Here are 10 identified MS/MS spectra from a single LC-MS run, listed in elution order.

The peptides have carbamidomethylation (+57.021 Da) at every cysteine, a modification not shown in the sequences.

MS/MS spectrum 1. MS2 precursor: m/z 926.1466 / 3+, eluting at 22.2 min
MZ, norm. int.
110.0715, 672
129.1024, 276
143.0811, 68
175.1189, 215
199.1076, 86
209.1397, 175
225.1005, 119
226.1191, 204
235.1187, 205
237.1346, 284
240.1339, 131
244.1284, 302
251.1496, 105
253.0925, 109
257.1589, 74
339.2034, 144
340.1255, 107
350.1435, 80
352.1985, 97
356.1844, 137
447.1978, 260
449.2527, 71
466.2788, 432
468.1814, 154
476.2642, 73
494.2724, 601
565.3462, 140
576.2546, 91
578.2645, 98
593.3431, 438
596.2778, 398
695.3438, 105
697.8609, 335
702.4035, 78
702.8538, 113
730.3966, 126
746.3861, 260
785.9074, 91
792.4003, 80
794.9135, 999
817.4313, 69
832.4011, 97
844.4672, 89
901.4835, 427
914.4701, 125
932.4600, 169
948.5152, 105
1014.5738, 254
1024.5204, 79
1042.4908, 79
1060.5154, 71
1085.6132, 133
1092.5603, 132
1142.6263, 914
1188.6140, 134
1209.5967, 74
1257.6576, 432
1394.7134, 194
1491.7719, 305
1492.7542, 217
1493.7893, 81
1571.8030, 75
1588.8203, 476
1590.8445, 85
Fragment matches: y1 +R at 175.1189, y7 at 844.4672, y8 +G at 901.4835, y9 +L at 1014.5738, y10 +A at 1085.6132, y11 +G at 1142.6263, y12 +D at 1257.6576, y13 +H at 1394.7134, y13(2+) at 697.8609, y14 +P at 1491.7719, y14(2+) at 746.3861, y15 +P at 1588.8203, y15(2+) at 794.9135, y20(2+) at 1092.5603, b2 +AA at 143.0811, b3 +T at 244.1284, b5 +LH at 494.2724, b6 +V at 593.3431, b7 +H at 730.3966, b8 +S at 817.4313, b9 +D at 932.4600, b10 +Q at 1060.5154, b11 +K at 1188.6140, y2-17 at 257.1589, y15-17 at 1571.8030, y15-18(2+) at 785.9074, y17-17(2+) at 914.4701, b3-18 at 226.1191, b4-18 at 339.2034, b5-18 at 476.2642, a5 at 466.2788, a6 at 565.3462, a7 at 702.4035, int. HV-28 at 209.1397, int. HS at 225.1005, int. PH at 235.1187, int. HV at 237.1346, int. LH at 251.1496, int. HD at 253.0925, int. HSD at 340.1255, int. PHD at 350.1435, int. TLH at 352.1985, int. PPHD at 447.1978, int. HSDQ at 468.1814, Imm-H at 110.0715
Match: AATLHVHSDQKPPHDGALGSQQNLVR [high]
Chemical formula: C118H190N40O38
Precursor mass error: +0.5 ppm
Residues whose order the peaks leave open: L4-H5, S20-V25

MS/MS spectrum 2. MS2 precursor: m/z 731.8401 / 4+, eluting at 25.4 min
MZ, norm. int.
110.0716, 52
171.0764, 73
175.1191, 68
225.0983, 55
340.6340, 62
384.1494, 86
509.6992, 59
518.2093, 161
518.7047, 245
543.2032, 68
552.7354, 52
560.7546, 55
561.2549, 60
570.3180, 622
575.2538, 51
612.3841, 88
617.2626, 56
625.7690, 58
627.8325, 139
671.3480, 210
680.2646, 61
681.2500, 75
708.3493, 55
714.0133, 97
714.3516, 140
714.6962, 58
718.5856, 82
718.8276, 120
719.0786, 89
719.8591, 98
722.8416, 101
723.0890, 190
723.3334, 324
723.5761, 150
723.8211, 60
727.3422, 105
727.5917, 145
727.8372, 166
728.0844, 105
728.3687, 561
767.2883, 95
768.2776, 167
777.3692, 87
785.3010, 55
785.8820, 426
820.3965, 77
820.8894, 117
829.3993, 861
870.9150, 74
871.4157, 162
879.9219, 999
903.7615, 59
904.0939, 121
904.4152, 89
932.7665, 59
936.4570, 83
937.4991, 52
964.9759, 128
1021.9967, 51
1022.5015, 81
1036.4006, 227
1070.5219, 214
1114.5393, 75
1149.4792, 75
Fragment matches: y1 +R at 175.1191, y5 at 612.3841, y10(2+) at 570.3180, y11(2+) +D at 627.8325, y12(2+) +S at 671.3480, y13(2+) +N at 728.3687, y14(2+) +D at 785.8820, y15(2+) +S at 829.3993, y16(2+) +T at 879.9219, y17(2+) +L at 936.4570, y18(2+) +G at 964.9759, y19(2+) +N at 1021.9967, y20(2+) +P at 1070.5219, y20(3+) at 714.0133, y25(3+) at 903.7615, y26(3+) +S at 932.7665, b7 at 785.3010, y13-17(2+) at 719.8591, y14-17(2+) at 777.3692, y15-18(2+) at 820.3965, y15-17(2+) at 820.8894, y16-18(2+) at 870.9150, y16-17(2+) at 871.4157, b5-18 at 543.2032, b6-18 at 680.2646, b6-17 at 681.2500, b6-18(2+) at 340.6340, b7-17 at 768.2776, b7-18(2+) at 384.1494, b10-17 at 1036.4006, b10-18(2+) at 518.2093, b10-17(2+) at 518.7047, b11-17 at 1149.4792, b12-17(2+) at 625.7690, precursor-18(4+) at 727.3422, int. HS at 225.0983, Imm-H at 110.0716, y20(3+) isotope at 714.3516, precursor-18(4+) isotope at 727.5917, precursor-18(4+) 2nd isotope at 727.8372, precursor-18(4+) 3rd isotope at 728.0844, y25(3+) isotope at 904.0939, y19(2+) isotope at 1022.5015
Match: QSSEEHSPNGLTSDNSDGQGERPLNLR [high]
Chemical formula: C116H186N40O49
Precursor mass error: +0.7 ppm
Residues whose order the peaks leave open: S3-S7, G18-R22, P23-L26

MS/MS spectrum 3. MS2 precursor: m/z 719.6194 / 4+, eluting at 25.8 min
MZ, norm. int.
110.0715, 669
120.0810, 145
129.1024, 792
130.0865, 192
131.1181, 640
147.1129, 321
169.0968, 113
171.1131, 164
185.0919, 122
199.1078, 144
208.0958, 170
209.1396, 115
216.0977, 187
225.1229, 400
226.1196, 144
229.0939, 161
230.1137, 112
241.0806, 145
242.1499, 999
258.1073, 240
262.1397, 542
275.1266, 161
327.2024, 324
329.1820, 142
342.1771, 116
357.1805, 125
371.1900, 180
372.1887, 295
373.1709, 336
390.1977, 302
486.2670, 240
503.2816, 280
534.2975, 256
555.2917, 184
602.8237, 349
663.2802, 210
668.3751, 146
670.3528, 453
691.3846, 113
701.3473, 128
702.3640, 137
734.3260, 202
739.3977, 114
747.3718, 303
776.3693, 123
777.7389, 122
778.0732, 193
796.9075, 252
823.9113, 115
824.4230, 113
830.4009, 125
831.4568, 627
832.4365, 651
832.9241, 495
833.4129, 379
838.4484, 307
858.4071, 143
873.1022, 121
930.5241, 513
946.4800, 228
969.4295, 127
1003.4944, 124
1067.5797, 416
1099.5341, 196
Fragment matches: y1 +K at 147.1129, y2 +D at 262.1397, y3 +Q at 390.1977, y4 +L at 503.2816, y7 +ISQ at 831.4568, y8 +V at 930.5241, y9 +H at 1067.5797, y9(2+) at 534.2975, y10(2+) +H at 602.8237, y13(2+) +SSD at 747.3718, y14(2+) +V at 796.9075, y21(3+) at 777.7389, b2 +IQ at 242.1499, b3 +E at 371.1900, b10 at 1099.5341, y1-18 at 129.1024, y1-17 at 130.0865, y3-18 at 372.1887, y3-17 at 373.1709, y6-17 at 701.3473, y15-17(2+) at 823.9113, b2-17 at 225.1229, int. AV at 171.1131, int. SP at 185.0919, int. PT at 199.1078, int. SQ at 216.0977, int. NN at 229.0939, int. QE-28 at 230.1137, int. QE at 258.1073, int. HH at 275.1266, int. PTK at 327.2024, int. ISQ at 329.1820, int. NNI at 342.1771, int. PTKNN at 555.2917, int. PTKNNI at 668.3751, Imm-H at 110.0715, y21(3+) isotope at 778.0732
Match: IQESSPTKNNIAVSSDHHVISQLQDK [high]
Chemical formula: C121H199N37O44
Precursor mass error: +0.5 ppm
Residues whose order the peaks leave open: I1-Q2, P6-N10, I11-A12, S14-D16, I20-Q22

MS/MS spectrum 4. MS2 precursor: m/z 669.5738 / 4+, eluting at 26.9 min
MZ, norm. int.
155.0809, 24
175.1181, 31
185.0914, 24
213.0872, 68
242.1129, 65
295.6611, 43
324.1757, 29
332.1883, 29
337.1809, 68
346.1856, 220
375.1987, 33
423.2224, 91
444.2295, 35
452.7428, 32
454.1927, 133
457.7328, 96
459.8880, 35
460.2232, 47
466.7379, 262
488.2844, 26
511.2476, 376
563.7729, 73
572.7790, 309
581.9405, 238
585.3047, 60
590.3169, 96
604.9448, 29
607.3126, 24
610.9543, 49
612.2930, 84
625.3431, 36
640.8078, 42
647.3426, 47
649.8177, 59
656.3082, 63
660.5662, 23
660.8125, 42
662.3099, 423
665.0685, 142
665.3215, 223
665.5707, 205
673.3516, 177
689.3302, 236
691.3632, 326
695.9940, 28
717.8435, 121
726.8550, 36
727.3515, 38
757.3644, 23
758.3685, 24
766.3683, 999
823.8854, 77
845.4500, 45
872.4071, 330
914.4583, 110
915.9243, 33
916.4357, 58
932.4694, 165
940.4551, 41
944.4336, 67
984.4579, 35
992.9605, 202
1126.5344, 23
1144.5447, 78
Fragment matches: y1 +R at 175.1181, y3 +AE at 375.1987, y4 +L at 488.2844, y5 +H at 625.3431, y8 +GEE at 940.4551, y9 +W at 1126.5344, y9(2+) at 563.7729, y10(2+) +P at 612.2930, y11(2+) +G at 640.8078, y12(2+) +P at 689.3302, y12(3+) at 459.8880, y13(2+) +G at 717.8435, y14(2+) +P at 766.3683, y14(3+) at 511.2476, y15(2+) +D at 823.8854, y16(2+) +P at 872.4071, y16(3+) at 581.9405, y17(2+) +S at 915.9243, y17(3+) at 610.9543, y18(2+) +G at 944.4336, y19(2+) +P at 992.9605, y19(3+) at 662.3099, y20(3+) +T at 695.9940, b6 at 590.3169, b6(2+) at 295.6611, b7 +T at 691.3632, b7(2+) at 346.1856, b9(2+) +PG at 423.2224, b10 +S at 932.4694, b10(2+) at 466.7379, b12 +PD at 1144.5447, b12(2+) at 572.7790, b14(2+) +PG at 649.8177, b16(2+) +PG at 726.8550, y14-18(2+) at 757.3644, y19-17(2+) at 984.4579, b7-18 at 673.3516, b7-18(2+) at 337.1809, b10-18 at 914.4583, b10-18(2+) at 457.7328, precursor-18(4+) at 665.0685, precursor-17(4+) at 665.3215, int. GP at 155.0809, int. SP at 185.0914, int. PD at 213.0872, int. PGS at 242.1129, int. PGSPD at 454.1927, y12(3+) isotope at 460.2232, precursor-17(4+) isotope at 665.5707, b16(2+) isotope at 727.3515
Match: HRGPAATPGSPDPGPGPWGEEHLAER [high]
Chemical formula: C116H171N37O37
Precursor mass error: +0.9 ppm
Residues whose order the peaks leave open: H1-A6, G19-E21, A24-E25

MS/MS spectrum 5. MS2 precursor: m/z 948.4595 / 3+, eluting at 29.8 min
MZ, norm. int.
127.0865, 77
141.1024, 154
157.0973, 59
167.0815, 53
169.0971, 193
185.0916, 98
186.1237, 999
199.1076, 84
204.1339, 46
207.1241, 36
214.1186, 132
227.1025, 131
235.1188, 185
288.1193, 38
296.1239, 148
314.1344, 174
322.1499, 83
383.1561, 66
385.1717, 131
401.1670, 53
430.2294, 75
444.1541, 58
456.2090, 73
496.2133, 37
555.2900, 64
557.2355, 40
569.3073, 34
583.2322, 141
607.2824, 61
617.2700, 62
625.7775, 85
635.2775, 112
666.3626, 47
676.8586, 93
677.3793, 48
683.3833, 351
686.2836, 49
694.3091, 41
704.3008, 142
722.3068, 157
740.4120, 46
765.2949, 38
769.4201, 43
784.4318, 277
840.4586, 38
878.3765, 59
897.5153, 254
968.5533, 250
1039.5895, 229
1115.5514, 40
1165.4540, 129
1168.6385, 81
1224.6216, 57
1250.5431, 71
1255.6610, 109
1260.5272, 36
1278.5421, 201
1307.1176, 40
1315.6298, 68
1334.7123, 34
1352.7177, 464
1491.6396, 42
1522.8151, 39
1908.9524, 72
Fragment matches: y2 +GK at 204.1339, y4 +PE at 430.2294, y6 +PR at 683.3833, y7 +T at 784.4318, y8 +L at 897.5153, y9 +A at 968.5533, y10 +A at 1039.5895, y11 +E at 1168.6385, y12 +S at 1255.6610, y13 +P at 1352.7177, y13(2+) at 676.8586, y15 +GL at 1522.8151, y18 +PCE at 1908.9524, y21(2+) +PHS at 1115.5514, y25(2+) at 1315.6298, b2 +NV at 214.1186, y5-17 at 569.3073, y6-17 at 666.3626, y13-18 at 1334.7123, y25-17(2+) at 1307.1176, b7-17 at 694.3091, a2 at 186.1237, int. SP-28 at 157.0973, int. SP-18 at 167.0815, int. SP at 185.0916, int. TP at 199.1076, int. PH-28 at 207.1241, int. PE at 227.1025, int. PH at 235.1188, int. SEA at 288.1193, int. PES-18 at 296.1239, int. PES at 314.1344, int. SPH at 322.1499, int. PSEA at 385.1717, int. PESS at 401.1670, int. PCEG at 444.1541, int. PSEAA at 456.2090, int. PCEGL at 557.2355, int. PESSPH at 635.2775
Match: NVPESSPHSPCEGLPSEAALTPRPEGK [high]
Chemical formula: C120H191N35O43S
Precursor mass error: +0.4 ppm
Residues whose order the peaks leave open: N1-V2, P3-S6, P7-S9, P10-E12, G13-L14, P22-R23, P24-E25, G26-K27

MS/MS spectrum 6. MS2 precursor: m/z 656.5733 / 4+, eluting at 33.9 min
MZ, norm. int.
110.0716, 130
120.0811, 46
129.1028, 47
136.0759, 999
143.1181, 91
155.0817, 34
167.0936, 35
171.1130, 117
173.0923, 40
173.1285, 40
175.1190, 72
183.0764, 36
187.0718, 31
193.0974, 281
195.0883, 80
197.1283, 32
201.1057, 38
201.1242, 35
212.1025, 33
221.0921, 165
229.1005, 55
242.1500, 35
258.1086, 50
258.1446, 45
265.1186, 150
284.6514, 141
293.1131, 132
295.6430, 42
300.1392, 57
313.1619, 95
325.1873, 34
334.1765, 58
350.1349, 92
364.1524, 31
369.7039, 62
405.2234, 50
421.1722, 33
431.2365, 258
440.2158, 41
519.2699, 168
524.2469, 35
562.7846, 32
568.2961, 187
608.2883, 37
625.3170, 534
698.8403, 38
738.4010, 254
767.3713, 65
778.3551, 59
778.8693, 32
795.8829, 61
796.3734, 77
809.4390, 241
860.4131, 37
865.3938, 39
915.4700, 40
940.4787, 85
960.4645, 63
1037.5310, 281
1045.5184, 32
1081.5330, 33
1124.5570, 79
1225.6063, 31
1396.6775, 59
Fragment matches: y1 +R at 175.1190, y4 +GQA at 431.2365, y5 +H at 568.2961, y5(2+) at 284.6514, y6 +G at 625.3170, y6(2+) at 313.1619, y7 +L at 738.4010, y7(2+) at 369.7039, y8 +A at 809.4390, y8(2+) at 405.2234, y9 +M at 940.4787, y10 +P at 1037.5310, y10(2+) at 519.2699, y11 +S at 1124.5570, y11(2+) at 562.7846, y12 +T at 1225.6063, y14 +GN at 1396.6775, y14(2+) at 698.8403, y15(2+) +H at 767.3713, y16(2+) +G at 795.8829, y19(2+) +SLE at 960.4645, y21(2+) +GL at 1045.5184, b2 +LG at 171.1130, b3 +Y at 334.1765, y6-17 at 608.2883, a2 at 143.1181, int. GH-28 at 167.0936, int. LS-28 at 173.1285, int. EG at 187.0718, int. GY-28 at 193.0974, int. GH at 195.0883, int. PM-28 at 201.1057, int. LS at 201.1242, int. GY at 221.0921, int. PM at 229.1005, int. AGL at 242.1500, int. EAG at 258.1086, int. GLS at 258.1446, int. YE-28 at 265.1186, int. YE at 293.1131, int. PMA at 300.1392, int. GYE at 350.1349, int. YEA at 364.1524, int. GYEA at 421.1722, Imm-H at 110.0716, Imm-Y at 136.0759
Match: LGYEAGLSLEGHGNTSPMALGHGQAR [high]
Chemical formula: C111H175N35O37S
Precursor mass error: +1.2 ppm
Residues whose order the peaks leave open: L1-G2, E4-A5, G6-L7, S8-E10, G13-N14, G23-A25

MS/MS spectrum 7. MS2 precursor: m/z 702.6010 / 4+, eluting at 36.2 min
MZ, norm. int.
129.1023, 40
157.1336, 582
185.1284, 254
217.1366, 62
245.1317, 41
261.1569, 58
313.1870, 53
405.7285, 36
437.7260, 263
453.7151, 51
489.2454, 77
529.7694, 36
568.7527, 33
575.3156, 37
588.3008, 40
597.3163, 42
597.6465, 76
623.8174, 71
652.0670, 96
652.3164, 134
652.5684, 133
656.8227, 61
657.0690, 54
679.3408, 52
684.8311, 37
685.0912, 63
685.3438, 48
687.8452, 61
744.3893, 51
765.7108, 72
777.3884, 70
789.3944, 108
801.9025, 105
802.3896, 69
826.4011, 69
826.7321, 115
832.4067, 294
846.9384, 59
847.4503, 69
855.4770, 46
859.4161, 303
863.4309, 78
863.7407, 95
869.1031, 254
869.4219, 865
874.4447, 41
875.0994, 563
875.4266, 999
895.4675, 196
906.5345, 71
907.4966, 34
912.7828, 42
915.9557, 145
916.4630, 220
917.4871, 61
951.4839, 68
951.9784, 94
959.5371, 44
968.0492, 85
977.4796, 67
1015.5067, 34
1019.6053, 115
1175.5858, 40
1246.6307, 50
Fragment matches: y2 +NK at 261.1569, y5 +NSL at 575.3156, y10 at 1175.5858, y10(2+) at 588.3008, y11 +A at 1246.6307, y11(2+) at 623.8174, y12(2+) +Q at 687.8452, y13(2+) +L at 744.3893, y14(2+) +D at 801.9025, y15(2+) +D at 859.4161, y16(2+) +L at 915.9557, y17(2+) +A at 951.4839, y18(2+) +Q at 1015.5067, y20(3+) +HQ at 765.7108, y21(3+) +A at 789.3944, y22(3+) +E at 832.4067, y23(3+) +Q at 875.0994, y24(3+) +L at 912.7828, b2 +AL at 185.1284, b3 +Q at 313.1870, b9 at 977.4796, b9(2+) at 489.2454, y1-18 at 129.1023, y12-17(2+) at 679.3408, a2 at 157.1336, y23(3+) isotope at 875.4266, y16(2+) isotope at 916.4630, y17(2+) isotope at 951.9784
Match: ALQEAHQQALDDLQAEEDKVNSLNK [high]
Chemical formula: C117H191N35O45
Precursor mass error: +0.6 ppm
Residues whose order the peaks leave open: H6-Q7, E16-V20, N21-L23, N24-K25

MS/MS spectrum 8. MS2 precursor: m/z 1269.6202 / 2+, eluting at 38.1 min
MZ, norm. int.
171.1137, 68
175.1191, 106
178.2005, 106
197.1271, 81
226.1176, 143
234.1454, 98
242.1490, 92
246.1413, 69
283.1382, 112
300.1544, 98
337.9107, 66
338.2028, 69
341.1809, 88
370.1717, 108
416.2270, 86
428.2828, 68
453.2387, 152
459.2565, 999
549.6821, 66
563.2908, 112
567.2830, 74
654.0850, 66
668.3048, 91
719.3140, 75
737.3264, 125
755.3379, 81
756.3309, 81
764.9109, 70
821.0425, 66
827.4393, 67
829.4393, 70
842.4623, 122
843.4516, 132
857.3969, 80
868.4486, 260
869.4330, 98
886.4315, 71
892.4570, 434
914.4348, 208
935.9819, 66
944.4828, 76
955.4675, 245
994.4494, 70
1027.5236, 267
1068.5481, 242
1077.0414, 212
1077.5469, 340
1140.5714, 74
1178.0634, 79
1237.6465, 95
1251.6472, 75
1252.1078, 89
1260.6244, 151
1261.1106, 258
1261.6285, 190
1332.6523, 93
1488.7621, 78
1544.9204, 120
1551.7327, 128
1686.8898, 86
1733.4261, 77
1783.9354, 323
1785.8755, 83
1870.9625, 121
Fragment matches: y1 +R at 175.1191, y4 +SGP at 416.2270, y5 +F at 563.2908, y8 +PAH at 868.4486, y9 +S at 955.4675, y10 +L at 1068.5481, y14 at 1488.7621, y16 +PT at 1686.8898, y17 +P at 1783.9354, y17(2+) at 892.4570, y18 +S at 1870.9625, y18(2+) at 935.9819, y21(2+) +PGQ at 1077.0414, b8 at 668.3048, b9 +S at 755.3379, y12-17 at 1251.6472, y23-17(2+) at 1140.5714, b9-18 at 737.3264, precursor-18(2+) at 1260.6244, precursor-17(2+) at 1261.1106, int. SPGQ at 370.1717, y21(2+) isotope at 1077.5469
Match: SPGGSPGQSPPTGYSILSPAHFSGPR [fairly high]
Chemical formula: C112H168N32O36
Precursor mass error: -1.6 ppm
Residues whose order the peaks leave open: S1-S5, P6-Q8, P11-T12, G13-I16, P19-H21, S23-P25

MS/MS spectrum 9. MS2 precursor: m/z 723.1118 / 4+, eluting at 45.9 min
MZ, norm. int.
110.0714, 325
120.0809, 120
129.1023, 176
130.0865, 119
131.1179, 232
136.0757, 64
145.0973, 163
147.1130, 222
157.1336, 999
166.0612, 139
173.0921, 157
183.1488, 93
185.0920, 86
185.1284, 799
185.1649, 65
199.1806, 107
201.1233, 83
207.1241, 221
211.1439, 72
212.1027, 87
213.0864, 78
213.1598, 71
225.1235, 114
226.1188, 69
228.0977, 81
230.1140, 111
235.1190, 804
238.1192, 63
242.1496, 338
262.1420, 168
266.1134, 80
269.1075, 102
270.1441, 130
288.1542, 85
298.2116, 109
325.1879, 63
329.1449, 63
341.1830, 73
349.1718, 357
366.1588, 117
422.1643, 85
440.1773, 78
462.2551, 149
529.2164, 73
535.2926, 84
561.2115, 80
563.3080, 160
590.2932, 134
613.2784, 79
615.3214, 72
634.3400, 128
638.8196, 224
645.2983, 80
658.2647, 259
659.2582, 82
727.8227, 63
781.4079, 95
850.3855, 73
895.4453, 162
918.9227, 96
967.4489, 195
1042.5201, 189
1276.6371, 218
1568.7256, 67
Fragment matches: y1 +K at 147.1130, y2 +D at 262.1420, y3 +S at 349.1718, y4 +I at 462.2551, y5 +T at 563.3080, y6 +A at 634.3400, y7 +F at 781.4079, y8 +N at 895.4453, y9 +F at 1042.5201, y10(2+) +H at 590.2932, y11 +P at 1276.6371, y11(2+) at 638.8196, y13 +YE at 1568.7256, y14(2+) +M at 850.3855, y15(2+) +H at 918.9227, y16(2+) +P at 967.4489, y16(3+) at 645.2983, b2 +AL at 185.1284, b3 +L at 298.2116, y1-18 at 129.1023, y1-17 at 130.0865, a2 at 157.1336, int. TA-28 at 145.0973, int. TA at 173.0921, int. SL at 201.1233, int. PH-28 at 207.1241, int. QT-18 at 212.1027, int. QT at 230.1140, int. PH at 235.1190, int. LQ at 242.1496, int. HM at 269.1075, int. SSL-18 at 270.1441, int. SSL at 288.1542, int. PHM at 366.1588, int. HMYE at 561.2115, int. PHMYE at 658.2647, Imm-H at 110.0714, Imm-F at 120.0809, Imm-Y at 136.0757
Match: ALLQTASSLAPHMYEPHFNFATISDK [high]
Chemical formula: C131H197N33O39S
Precursor mass error: +0.5 ppm
Residues whose order the peaks leave open: A1-L2, Q4-A10, Y14-E15

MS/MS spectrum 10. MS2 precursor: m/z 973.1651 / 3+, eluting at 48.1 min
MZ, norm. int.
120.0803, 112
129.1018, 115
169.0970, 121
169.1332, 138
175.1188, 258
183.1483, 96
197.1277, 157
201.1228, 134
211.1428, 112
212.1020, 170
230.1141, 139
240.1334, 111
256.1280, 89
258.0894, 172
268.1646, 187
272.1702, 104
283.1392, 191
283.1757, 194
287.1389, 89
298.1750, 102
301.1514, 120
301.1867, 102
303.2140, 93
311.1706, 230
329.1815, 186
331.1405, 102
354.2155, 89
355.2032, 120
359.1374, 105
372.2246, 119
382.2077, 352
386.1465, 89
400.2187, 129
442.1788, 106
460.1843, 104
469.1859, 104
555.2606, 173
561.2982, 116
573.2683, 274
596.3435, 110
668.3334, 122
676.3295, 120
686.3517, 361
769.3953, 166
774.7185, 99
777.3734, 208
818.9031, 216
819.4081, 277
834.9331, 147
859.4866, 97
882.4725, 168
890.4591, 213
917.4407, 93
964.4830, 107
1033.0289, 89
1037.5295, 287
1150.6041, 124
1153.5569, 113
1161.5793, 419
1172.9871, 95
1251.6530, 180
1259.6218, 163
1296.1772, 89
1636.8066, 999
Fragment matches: y1 +R at 175.1188, y2 +K at 303.2140, y4 +EE at 561.2982, y5 +D at 676.3295, y6 +T at 777.3734, y7 +L at 890.4591, y8 +F at 1037.5295, y9 +L at 1150.6041, y10 +T at 1251.6530, y13 +PCQ at 1636.8066, y13(2+) at 818.9031, y17(2+) at 1033.0289, y19(2+) +PC at 1161.5793, y21(2+) +PV at 1259.6218, b3 +AGT at 230.1141, b4 +V at 329.1815, b5 +A at 400.2187, b7 +PV at 596.3435, b3-18 at 212.1020, b4-18 at 311.1706, b5-18 at 382.2077, a4 at 301.1867, a5 at 372.2246, int. AP at 169.0970, int. PV-28 at 169.1332, int. LP-28 at 183.1483, int. PV at 197.1277, int. TV at 201.1228, int. LP at 211.1428, int. PC at 258.0894, int. VAP at 268.1646, int. PCT at 359.1374, int. PCQ at 386.1465, int. PCTT at 460.1843, int. PVPCT at 555.2606, int. PCTTL at 573.2683, int. PCTTLL at 686.3517, Imm-F at 120.0803, y13(2+) isotope at 819.4081
Match: AGTVAPVPCTTLLPCQTLFLTDEEKR [high]
Chemical formula: C127H209N33O41S2
Precursor mass error: +0.3 ppm
Residues whose order the peaks leave open: A1-T3, P6-V7, P8-C9, T10-L13, P14-Q16

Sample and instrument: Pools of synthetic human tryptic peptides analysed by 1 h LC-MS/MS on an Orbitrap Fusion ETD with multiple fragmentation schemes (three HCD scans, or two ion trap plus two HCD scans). Sample conditions: run type: standard. Spectra were acquired by HCD fragmentation. No biological sample was used; the peptides were synthesised.